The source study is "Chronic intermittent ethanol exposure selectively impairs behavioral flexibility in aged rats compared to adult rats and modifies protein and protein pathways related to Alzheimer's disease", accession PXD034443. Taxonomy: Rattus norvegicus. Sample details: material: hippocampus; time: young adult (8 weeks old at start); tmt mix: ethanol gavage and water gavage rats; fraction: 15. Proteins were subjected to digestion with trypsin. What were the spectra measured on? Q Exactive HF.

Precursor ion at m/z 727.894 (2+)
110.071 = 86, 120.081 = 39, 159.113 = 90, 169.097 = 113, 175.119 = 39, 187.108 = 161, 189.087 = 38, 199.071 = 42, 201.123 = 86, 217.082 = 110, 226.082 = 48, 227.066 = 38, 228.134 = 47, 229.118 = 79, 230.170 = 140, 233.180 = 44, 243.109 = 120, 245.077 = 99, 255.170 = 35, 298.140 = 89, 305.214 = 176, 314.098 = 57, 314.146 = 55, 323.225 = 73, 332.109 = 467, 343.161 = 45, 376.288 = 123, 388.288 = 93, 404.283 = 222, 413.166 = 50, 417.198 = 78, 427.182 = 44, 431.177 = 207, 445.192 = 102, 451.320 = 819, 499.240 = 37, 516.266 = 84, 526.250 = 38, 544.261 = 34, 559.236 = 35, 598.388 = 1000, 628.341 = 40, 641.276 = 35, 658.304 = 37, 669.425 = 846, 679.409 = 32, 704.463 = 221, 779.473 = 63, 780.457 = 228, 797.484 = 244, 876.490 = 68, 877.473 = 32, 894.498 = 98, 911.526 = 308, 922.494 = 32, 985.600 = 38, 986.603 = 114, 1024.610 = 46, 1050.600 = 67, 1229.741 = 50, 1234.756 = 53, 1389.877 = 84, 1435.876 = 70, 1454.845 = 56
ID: VSEDLNQAFK[+304.2071], probability 0.99
Modifications: a TMTpro tag on K10
Chemical formula: C58[13C]7H104N14[15N]2O21
Monoisotopic mass: 1453.7737 Da
Share of listed intensity explained: 75%
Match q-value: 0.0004
Protein: Cullin-5 (Cul5, Q9JJ31)
Organism: Rattus norvegicus
Precursor neutral mass: 1453.773 Da
Residues whose order the peaks leave open: V1-S2, E3-D4
Explained peaks:
110.071 = 86 = n/a, 120.081 = 39 = F immonium, 159.113 = 90 = a2, 169.097 = 113 = b2-H2O, 175.119 = 39 = n/a, 187.108 = 161 = b2, 189.087 = 38 = int(SE-CO), 199.071 = 42 = int(SE-H2O), 201.123 = 86 = int(DL-CO), 217.082 = 110 = int(SE), 226.082 = 48 = n/a, 227.066 = 38 = int(ED-H2O), 228.134 = 47 = int(LN), 229.118 = 79 = int(DL), 230.170 = 140 = n/a, 233.180 = 44 = n/a, 243.109 = 120 = int(NQ), 245.077 = 99 = int(ED), 255.170 = 35 = n/a, 298.140 = 89 = b3-H2O, 305.214 = 176 = intact tag, 314.098 = 57 = int(SED-H2O), 314.146 = 55 = int(NQA), 323.225 = 73 = n/a, 332.109 = 467 = int(SED), 343.161 = 45 = int(DLN), 376.288 = 123 = n/a, 388.288 = 93 = n/a, 404.283 = 222 = n/a, 413.166 = 50 = b4-H2O, 417.198 = 78 = n/a, 427.182 = 44 = n/a, 431.177 = 207 = b4, 445.192 = 102 = int(SEDL), 451.320 = 819 = y1, 499.240 = 37 = n/a, 516.266 = 84 = a5, 526.250 = 38 = b5-H2O, 544.261 = 34 = b5, 559.236 = 35 = n/a, 598.388 = 1000 = y2, 628.341 = 40 = n/a, 641.276 = 35 = b6-NH3, 658.304 = 37 = b6, 669.425 = 846 = y3, 679.409 = 32 = n/a, 704.463 = 221 = n/a, 779.473 = 63 = y4-H2O, 780.457 = 228 = y4-NH3, 797.484 = 244 = y4, 876.490 = 68 = n/a, 877.473 = 32 = n/a, 894.498 = 98 = y5-NH3, 911.526 = 308 = y5, 922.494 = 32 = n/a, 985.600 = 38 = n/a, 986.603 = 114 = n/a, 1024.610 = 46 = y6, 1050.600 = 67 = n/a, 1229.741 = 50 = n/a, 1234.756 = 53 = n/a, 1389.877 = 84 = n/a, 1435.876 = 70 = n/a, 1454.845 = 56 = n/a